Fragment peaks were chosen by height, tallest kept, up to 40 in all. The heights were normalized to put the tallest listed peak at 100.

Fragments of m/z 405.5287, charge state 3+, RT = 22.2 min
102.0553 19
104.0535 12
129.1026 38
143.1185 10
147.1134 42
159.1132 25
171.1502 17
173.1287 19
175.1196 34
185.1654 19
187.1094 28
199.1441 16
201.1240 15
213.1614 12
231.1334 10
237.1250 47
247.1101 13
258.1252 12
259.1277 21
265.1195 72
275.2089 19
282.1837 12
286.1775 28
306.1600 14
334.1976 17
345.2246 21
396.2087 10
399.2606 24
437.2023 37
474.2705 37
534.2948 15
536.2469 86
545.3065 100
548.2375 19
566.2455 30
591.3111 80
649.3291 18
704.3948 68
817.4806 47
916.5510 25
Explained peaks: 175.1196 is y1 +R, 306.1600 is y2 +M, 437.2023 is y3 +M, 566.2455 is y4 +E, 536.2469 is b4, 649.3291 is b5 +I, 548.2375 is y4-H2O, 102.0553 is imm. E, 104.0535 is imm. M
Best hit: TRYDIEMMR (99%)
Elemental formula: C50H83N15O16S2 | Monoisotopic mass: 1213.5584 Da | Bond coverage: 5 of 8 | Source protein: UvrABC system protein B (uvrB, A0A1M6C369) | Location: 293-301 | Order not fixed by the main ion series: T1-D4
Probable second peptide in the scan: LSVVILGSGDKK (3+), giving 147.1134 is y1, 201.1240 is b2, 275.2089 is y2, 399.2606 is b4, 591.3111 is y6, 704.3948 is y7, 817.4806 is y8, 916.5510 is y9

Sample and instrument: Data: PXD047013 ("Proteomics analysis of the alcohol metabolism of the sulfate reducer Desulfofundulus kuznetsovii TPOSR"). The sample comes from Desulfofundulus sp. TPOSR. Recorded for this sample: strain: TPOSR (DSM 110707); genome: GCF_011393055.1; material: cells; treatment: lactate (20 mM) as electron donor; time: mid-exponential phase. Proteins were proteolysed with trypsin. Instrument used: Orbitrap Exploris 480. Fragmentation used: HCD.